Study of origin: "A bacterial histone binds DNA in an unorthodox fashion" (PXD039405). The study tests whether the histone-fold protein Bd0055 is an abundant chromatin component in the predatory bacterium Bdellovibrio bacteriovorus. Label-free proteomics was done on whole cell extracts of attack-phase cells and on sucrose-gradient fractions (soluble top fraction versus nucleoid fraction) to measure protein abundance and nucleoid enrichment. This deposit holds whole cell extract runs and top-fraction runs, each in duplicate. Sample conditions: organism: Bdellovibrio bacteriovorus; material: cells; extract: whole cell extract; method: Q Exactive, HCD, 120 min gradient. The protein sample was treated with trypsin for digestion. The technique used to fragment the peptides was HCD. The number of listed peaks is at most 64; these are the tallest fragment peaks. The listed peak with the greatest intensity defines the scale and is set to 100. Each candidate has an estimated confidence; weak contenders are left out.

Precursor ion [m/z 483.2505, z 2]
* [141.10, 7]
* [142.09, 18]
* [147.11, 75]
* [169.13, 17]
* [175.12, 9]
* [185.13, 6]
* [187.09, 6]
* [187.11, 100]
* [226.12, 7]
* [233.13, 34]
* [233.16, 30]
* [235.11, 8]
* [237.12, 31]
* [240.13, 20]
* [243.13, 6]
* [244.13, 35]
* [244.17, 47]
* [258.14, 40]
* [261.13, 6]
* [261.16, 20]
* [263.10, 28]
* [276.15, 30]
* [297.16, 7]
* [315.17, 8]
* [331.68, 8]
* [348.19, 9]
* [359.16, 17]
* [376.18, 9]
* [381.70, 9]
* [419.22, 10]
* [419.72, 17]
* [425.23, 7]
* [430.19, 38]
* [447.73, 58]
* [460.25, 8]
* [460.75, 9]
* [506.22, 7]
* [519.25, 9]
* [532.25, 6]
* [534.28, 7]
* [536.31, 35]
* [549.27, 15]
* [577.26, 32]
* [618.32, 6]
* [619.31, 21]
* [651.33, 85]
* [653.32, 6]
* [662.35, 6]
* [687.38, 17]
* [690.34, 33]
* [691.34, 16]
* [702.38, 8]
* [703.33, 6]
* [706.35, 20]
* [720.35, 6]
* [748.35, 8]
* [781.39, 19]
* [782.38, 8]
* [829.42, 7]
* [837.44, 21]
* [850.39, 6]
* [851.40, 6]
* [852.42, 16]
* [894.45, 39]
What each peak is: 147.11 (y1 +K), 276.15 (y2 +E), 536.31 (y4 +FL), 651.33 (y5 +D), 837.44 (y6 +K(cm)), 419.22 (y6^2), 894.45 (y7 +G), 447.73 (y7^2), 315.17 (b3 +AGK(cm)), 430.19 (b4 +D), 577.26 (b5 +F), 690.34 (b6 +L), 258.14 (y2-H2O), 297.16 (b3-H2O), 549.27 (a5), 662.35 (a6), 233.16 (int(FL-CO)), 235.11 (int(DF-CO)), 243.13 (int(LE)), 244.13 (int(GK(cm))), 261.16 (int(FL)), 263.10 (int(DF)), 359.16 (int(GK(cm)D)), 376.18 (int(DFL)), 506.22 (int(GK(cm)DF))
Rank 1: AGK(cm)DFLEK (likely, 75%); or other (unlikely, 25%)
Precursor neutral mass: 964.486 Da